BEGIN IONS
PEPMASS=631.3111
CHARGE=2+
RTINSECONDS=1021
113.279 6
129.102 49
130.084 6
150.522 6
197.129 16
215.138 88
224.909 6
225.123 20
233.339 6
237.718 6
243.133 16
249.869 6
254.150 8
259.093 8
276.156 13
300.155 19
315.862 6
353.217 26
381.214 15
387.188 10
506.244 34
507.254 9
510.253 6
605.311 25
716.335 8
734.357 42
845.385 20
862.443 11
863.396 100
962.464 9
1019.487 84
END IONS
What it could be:
- ELGVEEVTEEK (99%)
Chemical formula: C53H88N12O23 | Monoisotopic mass: 1260.6085 Da | Error: -0.7 ppm | Explained intensity: 83% | Backbone bonds with an ion: 7 of 10 | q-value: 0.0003 | Protein match: Glycerol dehydrogenase (gldA, A0A4P9CCR6) | Location: 311-321 | Species: Eubacterium maltosivorans | Precursor neutral mass: 1260.608 Da | Residues whose order the peaks leave open: E1-L2, T8-E9, E10-K11
Annotation: 276.16 -> y2 | 506.24 -> y4 | 605.31 -> y5 | 734.36 -> y6 | 863.40 -> y7 | 962.46 -> y8 | 1019.49 -> y9 | 510.25 -> y9++ | 243.13 -> b2 | 300.16 -> b3 | 129.10 -> y1-H2O | 130.08 -> y1-NH3 | 387.19 -> y3-H2O | 845.39 -> y7-H2O | 225.12 -> b2-H2O | 381.21 -> b4-H2O | 215.14 -> a2 | 259.09 -> internal-EE

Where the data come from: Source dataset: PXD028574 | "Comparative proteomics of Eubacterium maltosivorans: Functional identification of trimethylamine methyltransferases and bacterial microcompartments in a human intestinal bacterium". In terms of species, the sample is from Eubacterium maltosivorans. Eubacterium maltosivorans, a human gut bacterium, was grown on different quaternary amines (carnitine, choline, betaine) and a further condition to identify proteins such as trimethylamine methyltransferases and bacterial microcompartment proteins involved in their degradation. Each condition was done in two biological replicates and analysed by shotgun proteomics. Sample details: material: cells; medium: basal medium with 2.5 g/L peptone and 2.5 g/L yeast extract; treatment: carnitine; dose: 20 mM; time: late exponential phase. The digesting enzyme was trypsin. Mass spectrometer Orbitrap Exploris 480, fragmentation HCD.